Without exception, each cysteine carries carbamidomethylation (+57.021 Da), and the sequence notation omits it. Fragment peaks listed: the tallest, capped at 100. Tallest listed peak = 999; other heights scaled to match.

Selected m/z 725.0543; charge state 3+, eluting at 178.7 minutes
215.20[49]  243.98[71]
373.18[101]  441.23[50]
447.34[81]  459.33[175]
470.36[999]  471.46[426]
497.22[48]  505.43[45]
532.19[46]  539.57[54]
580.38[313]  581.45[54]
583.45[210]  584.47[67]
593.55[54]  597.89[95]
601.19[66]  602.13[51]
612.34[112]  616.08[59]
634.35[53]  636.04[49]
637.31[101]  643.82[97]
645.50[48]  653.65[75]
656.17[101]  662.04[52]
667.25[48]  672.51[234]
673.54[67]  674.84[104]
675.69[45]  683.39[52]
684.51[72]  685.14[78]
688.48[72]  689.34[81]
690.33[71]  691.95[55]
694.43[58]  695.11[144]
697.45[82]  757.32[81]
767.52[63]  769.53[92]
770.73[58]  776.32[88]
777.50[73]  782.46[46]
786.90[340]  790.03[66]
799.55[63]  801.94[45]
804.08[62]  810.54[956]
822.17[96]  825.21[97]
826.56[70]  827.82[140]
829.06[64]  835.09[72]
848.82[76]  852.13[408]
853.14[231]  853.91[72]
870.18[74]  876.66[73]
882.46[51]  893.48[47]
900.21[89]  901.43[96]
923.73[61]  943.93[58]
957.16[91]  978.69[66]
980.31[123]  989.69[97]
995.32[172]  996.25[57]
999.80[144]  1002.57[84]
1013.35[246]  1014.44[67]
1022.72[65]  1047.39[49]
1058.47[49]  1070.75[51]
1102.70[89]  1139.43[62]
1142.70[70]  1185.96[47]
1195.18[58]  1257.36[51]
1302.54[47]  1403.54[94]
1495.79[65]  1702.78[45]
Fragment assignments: 470.36 = y4; 471.46 = y4 isotope; 852.13 = b14++; 786.90 = y13++; 580.38 = y9++; 1013.35 = b9; 583.45 = y5; 999.80 = b17++; 980.31 = y16++; 637.31 = y10++; 373.18 = y3 or a3; 901.43 = b15++; 769.53 = y6; 1014.44 = b9 isotope; 584.47 = y5 isotope; 601.19 = b5; 882.46 = b8-H2O; 215.20 = b2
Sequence: TLWTVLDAIDQ[Deamidated]M[Oxidation]WLPVVR
Est. probability: 55%
Other contenders: TLWTVLDAIDQM[Oxidation]WLPVVR as its M+1 isotope, 25%; other, 20%
Observed mass: 2172.141 Da

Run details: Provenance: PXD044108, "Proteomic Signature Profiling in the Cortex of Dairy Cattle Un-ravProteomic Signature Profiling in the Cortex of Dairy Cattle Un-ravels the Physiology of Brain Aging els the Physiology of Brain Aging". The sample is from Bos taurus. Experimental condition: material: brain cortex; health: healthy; treatment: aged (16-24 years). Peptides were produced with trypsin as the protease. Measured on LTQ Orbitrap (CID). MS2 resolution: low (0.5 m/z tolerance).